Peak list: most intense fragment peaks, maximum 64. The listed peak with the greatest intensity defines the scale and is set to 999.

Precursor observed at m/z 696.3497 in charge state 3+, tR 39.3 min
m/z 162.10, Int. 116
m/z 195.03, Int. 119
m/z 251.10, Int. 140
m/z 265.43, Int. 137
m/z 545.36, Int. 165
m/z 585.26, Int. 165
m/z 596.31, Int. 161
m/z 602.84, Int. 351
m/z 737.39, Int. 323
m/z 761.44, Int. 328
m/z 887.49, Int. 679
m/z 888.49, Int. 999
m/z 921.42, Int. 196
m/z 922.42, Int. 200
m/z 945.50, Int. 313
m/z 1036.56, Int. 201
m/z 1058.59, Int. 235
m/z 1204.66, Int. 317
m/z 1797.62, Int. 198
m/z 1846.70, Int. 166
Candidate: SYSLYGPDPAFQSEITALK
Assignment confidence: high, 90%
Error: +0.7 ppm
Intensity explained: 33%
Backbone bonds with an ion: 6 of 18
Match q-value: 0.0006
Protein: ATP-dependent zinc metalloprotease FtsH (ftsH1, A0A0D8FZ00)
Residues: 110-128
Protein's organism: Ferrimicrobium acidiphilum
Observed mass: 2086.027 Da
Order taken from the database: S1-Y2, S3-Y5, G6-D8, P9-A10, F11-Q12, S13-E14, I15-K19
Assignments: 251.10 b2 | 545.36 y5 | 602.84 y11(2+) | 737.39 y14(2+) | 761.44 y7 | 1036.56 y9 | 1204.66 y11

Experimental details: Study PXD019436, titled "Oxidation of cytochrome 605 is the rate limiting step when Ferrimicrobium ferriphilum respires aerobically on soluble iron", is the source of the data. Sample species: Ferrimicrobium acidiphilum DSM 19497. Recorded for this sample: strain: DSM 19497; material: cells. The digestion used trypsin. Note that the data were acquired on Orbitrap Fusion with HCD fragmentation.